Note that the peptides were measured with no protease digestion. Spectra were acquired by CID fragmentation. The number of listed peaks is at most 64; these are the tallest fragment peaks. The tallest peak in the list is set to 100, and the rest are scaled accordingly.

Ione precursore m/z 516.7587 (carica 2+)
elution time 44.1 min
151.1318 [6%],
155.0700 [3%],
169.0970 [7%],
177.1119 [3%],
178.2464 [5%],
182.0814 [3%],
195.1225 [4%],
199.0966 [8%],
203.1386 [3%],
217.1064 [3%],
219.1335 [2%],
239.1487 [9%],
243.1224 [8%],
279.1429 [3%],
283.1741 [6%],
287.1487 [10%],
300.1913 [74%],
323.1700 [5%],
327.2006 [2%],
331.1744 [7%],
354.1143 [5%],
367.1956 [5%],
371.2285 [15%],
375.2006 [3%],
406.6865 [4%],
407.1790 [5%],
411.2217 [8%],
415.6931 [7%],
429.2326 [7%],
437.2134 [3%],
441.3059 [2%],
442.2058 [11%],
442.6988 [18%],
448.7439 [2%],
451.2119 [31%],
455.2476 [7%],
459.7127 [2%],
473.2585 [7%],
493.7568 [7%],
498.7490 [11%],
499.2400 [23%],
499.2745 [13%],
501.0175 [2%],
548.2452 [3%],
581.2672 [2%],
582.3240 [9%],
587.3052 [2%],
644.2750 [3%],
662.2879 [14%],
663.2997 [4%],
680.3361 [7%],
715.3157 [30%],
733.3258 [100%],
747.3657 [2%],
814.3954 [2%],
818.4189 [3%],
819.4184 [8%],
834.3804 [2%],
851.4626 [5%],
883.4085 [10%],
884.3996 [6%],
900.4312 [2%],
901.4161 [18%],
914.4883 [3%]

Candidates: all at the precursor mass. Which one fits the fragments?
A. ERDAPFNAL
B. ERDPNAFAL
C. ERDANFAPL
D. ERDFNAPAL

ERDFNAPAL, choice D. Matches (b and y ions) = 5 for A, 5 for B, 5 for C and 10 for D.

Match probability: 99%
Ions assigned: 169.0970 internal AP | 203.1386 y2 | 300.1913 y3 | 371.2285 y4 | 406.6865 b7-18^2 | 407.1790 b7-17^2 | 415.6931 b7^2 | 442.2058 b8-18^2 | 442.6988 b8-17^2 | 451.2119 b8^2 | 548.2452 b4 | 644.2750 b5-18 | 662.2879 b5 | 715.3157 b6-18 | 733.3258 b6 | 747.3657 y7 | 883.4085 b8-18 | 901.4161 b8